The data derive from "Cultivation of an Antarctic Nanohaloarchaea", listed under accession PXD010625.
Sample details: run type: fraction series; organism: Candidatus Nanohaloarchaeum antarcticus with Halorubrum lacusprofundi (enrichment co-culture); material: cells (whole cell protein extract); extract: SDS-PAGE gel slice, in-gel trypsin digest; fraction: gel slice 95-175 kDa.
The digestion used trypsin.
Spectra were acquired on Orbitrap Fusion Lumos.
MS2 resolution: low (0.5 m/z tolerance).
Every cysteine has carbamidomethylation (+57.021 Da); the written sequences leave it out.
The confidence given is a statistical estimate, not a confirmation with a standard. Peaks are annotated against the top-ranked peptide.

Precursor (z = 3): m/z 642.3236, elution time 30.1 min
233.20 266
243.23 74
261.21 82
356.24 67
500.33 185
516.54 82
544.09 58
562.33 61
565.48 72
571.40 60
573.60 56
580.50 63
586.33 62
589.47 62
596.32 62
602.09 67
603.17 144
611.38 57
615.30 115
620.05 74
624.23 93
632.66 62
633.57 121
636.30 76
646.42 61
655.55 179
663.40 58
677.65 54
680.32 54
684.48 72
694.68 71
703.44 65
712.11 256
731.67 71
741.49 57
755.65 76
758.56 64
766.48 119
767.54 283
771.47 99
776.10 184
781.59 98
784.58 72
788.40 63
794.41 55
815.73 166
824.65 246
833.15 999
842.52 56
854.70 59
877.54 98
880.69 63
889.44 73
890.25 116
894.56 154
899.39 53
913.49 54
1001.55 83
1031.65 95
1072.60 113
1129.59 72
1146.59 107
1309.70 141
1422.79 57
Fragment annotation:
- y7, 766.48
- y10 +DHQ, 1146.59
- y11 +Y, 1309.70
- y11(2+), 655.55
- y12 +L, 1422.79
- y12(2+), 712.11
- y13(2+) +Q, 776.10
- y14(2+) +N, 833.15
- y15(2+) +I, 889.44
- b2 +FI, 261.21
- b9(2+), 580.50
- b15(2+), 890.25
- y6-17, 586.33
- y10-17, 1129.59
- y11-18(2+), 646.42
- b9-18(2+), 571.40
- a2, 233.20
- y9(2+) or b8(2+), 516.54
- b14-18(2+) or y14-17(2+), 824.65
- y8-17 or b7-17, 877.54
- y8 or b7, 894.56
- y9 or b8, 1031.65
Matches:
1) FINQLYDHQYGAQSLK [almost certain]
Formula: C88H129N23O26 | Precursor mass error: +0.5 ppm | Explained intensity: 51% | Backbone bonds with an ion: 8 of 15 | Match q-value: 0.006 | Precursor neutral mass: 1923.949 Da | Cleavage: one end was not made by the enzyme | Order not fixed by the main ion series: D7-Q9, Y10-L15